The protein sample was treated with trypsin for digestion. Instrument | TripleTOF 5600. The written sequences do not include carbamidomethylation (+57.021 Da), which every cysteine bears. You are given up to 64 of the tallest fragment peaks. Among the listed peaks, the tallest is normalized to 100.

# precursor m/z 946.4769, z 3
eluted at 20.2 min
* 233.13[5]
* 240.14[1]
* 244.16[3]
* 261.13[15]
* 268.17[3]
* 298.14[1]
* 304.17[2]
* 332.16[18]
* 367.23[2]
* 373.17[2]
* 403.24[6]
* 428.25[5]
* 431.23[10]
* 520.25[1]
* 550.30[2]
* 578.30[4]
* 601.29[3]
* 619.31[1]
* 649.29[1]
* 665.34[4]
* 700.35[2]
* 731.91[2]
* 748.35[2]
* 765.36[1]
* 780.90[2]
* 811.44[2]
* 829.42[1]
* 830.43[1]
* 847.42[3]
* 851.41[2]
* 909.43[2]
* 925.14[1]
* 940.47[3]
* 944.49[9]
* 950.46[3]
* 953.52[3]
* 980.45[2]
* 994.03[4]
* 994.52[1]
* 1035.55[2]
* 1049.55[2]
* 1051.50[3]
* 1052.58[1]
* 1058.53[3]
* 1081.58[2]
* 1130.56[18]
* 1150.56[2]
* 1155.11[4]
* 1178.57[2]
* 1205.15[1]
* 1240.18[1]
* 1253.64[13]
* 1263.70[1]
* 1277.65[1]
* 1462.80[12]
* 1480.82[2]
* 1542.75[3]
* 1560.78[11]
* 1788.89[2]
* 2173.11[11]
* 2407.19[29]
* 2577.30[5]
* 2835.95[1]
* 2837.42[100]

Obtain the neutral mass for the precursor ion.
2836.409 Da, obtained as 3 × (m/z − 1.00728).

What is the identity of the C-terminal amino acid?
Lysine (K)

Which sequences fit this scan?
  M[Oxidation]LAVFSGEVVEVPAELVAAGSRT[Phospho]PSPK (85%)
  M[Oxidation]LAVFSGEVVEVPAELVAAGSRTPS[Phospho]PK (5%)
  M[Oxidation]LAVFSGEVVEVPAELVAAGS[Phospho]RTPSPK (5%)
These differ only in where the modification sits.

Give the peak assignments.
233.13 -> a2, 244.16 -> y2, 261.13 -> b2, 268.17 -> b3-CH4SO, 298.14 -> internal-PAE, 304.17 -> a3, 332.16 -> b3, 373.17 -> internal-SGEV, 403.24 -> a4, 428.25 -> y4, 431.23 -> b4, 578.30 -> b5, 665.34 -> b6, 731.91 -> y15-H3PO4 2+, 748.35 -> y6-NH3, 765.36 -> y6, 780.90 -> y15 2+, 811.44 -> y8-H3PO4, 830.43 -> y16 2+, 851.41 -> b8, 909.43 -> y8, 925.14 -> prec-CH4SO 3+, 940.47 -> prec-H2O 3+, 944.49 -> y18 2+, 950.46 -> b9, 953.52 -> y10-H3PO4, 980.45 -> y9, 994.03 -> y19 2+, 1049.55 -> b10, 1051.50 -> y10, 1052.58 -> y11-H3PO4, 1058.53 -> y20 2+, 1081.58 -> y22-H3PO4 2+, 1130.56 -> y22 2+, 1150.56 -> y11, 1155.11 -> y23-H3PO4 2+, 1178.57 -> b11, 1240.18 -> y25-H3PO4 2+, 1253.64 -> y24 2+, 1277.65 -> b12, 1462.80 -> y15-H3PO4, 1542.75 -> y15-H2O, 1560.78 -> y15, 1788.89 -> y17, 2173.11 -> y21, 2407.19 -> y23, 2577.30 -> y25, 2837.42 -> prec

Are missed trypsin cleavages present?
1 in total, after R22.

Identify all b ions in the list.
b2, b3, b4, b5, b6, b8, b9, b10, b11 and b12.

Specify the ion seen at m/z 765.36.
The ion y6 gives the peak at m/z 765.36; it corresponds to the last 6 residues (RTPSPK), charge 1+.